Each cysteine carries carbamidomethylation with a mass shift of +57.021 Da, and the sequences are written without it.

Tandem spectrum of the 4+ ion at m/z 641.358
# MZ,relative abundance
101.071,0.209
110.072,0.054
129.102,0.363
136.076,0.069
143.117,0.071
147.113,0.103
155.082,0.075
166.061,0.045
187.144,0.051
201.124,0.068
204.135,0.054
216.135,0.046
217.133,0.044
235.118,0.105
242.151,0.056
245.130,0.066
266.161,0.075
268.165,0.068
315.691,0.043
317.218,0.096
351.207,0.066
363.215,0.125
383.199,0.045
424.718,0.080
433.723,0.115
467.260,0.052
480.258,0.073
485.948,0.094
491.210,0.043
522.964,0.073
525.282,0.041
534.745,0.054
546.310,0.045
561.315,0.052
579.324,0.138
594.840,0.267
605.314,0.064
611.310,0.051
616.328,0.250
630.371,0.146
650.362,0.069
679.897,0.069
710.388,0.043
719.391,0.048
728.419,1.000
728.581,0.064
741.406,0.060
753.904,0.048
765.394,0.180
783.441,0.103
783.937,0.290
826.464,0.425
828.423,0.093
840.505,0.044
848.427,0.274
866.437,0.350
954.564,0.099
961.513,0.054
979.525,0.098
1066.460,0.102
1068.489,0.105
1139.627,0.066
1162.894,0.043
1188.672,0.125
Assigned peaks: 147.113 = y1 +K, 204.135 = y2 +G, 317.218 = y3 +L, 616.328 = y6 +PSD, 826.464 = y8 +PL, 954.564 = y9 +K, 546.310 = y10^2+ +H, 1188.672 = y11 +P, 594.840 = y11^2+, 679.897 = y13^2+ +GL, 728.419 = y14^2+ +P, 485.948 = y14^3+, 242.151 = b3 +AVA, 480.258 = b5 +HT, 579.324 = b6 +V, 650.362 = b7 +A, 765.394 = b8 +D, 383.199 = b8^2+, 866.437 = b9 +T, 433.723 = b9^2+, 979.525 = b10 +L, 129.102 = y1-H2O, 783.441 = y15-H2O^2+, 783.937 = y15-NH3^2+, 561.315 = b6-H2O, 848.427 = b9-H2O, 424.718 = b9-H2O^2+, 961.513 = b10-H2O, 143.117 = a2, 155.082 = internal-PG, 201.124 = internal-TV, 235.118 = internal-PH, 266.161 = internal-HK, 268.165 = internal-PGL, 363.215 = internal-PHK, 630.371 = internal-PGLPHK, 101.071 = Imm-Q, 110.072 = Imm-H
Peptide call: AVAHTVADTLQPGLPHKPLPSDLGK (confident)
Modifications: none; Chemical formula: C115H188N32O34; Matched intensity: 80%; Cleavages seen: 17 of 24; From protein: Succinate dehydrogenase [ubiquinone] flavoprotein subunit, mitochondrial (SDH1, Q00711); Protein positions: 459-483; Taxon: Saccharomyces cerevisiae; Precursor neutral mass: 2561.403 Da; Order not shown by the fragments: A1-A3, H4-T5, G13-L14, P18-L19, P20-D22

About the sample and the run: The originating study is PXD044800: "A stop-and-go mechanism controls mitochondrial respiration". The sample derives from Saccharomyces cerevisiae. The protease used was trypsin. Instrument for these spectra: Orbitrap Exploris 480.